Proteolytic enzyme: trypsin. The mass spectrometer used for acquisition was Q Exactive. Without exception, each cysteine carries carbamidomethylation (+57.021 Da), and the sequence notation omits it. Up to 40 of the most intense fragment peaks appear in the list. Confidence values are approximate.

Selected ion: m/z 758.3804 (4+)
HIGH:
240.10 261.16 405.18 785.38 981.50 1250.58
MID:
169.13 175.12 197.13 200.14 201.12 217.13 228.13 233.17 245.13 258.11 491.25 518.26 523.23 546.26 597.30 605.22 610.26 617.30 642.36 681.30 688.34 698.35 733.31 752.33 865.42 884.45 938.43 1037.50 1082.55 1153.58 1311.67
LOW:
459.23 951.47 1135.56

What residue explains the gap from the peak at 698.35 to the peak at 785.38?
Measured gap 87.03 versus residue mass 87.03: a match to serine (S).

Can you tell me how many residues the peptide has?
Residues: 27.

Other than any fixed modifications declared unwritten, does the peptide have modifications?
Yes. Modification entry: acetylation on the N-terminus.

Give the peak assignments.
169.13 -> int PV-28, 175.12 -> y1, 197.13 -> int PV, 200.14 -> int NL-28, 217.13 -> int PF-28, 228.13 -> int NL, 233.17 -> int FI-28, 240.10 -> b2-18, 245.13 -> int PF, 258.11 -> b2, 261.16 -> int FI, 405.18 -> b3, 491.25 -> y9(2+), 518.26 -> b4, 597.30 -> y5, 605.22 -> int PYNDD, 698.35 -> y6, 785.38 -> y7, 884.45 -> y8, 981.50 -> y9, 1082.55 -> y10, 1153.58 -> y11, 1250.58 -> b10

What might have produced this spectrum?
(+42.01)-SQFIKPYNDDPFVGNLATPVSTSSFTR, probability 99%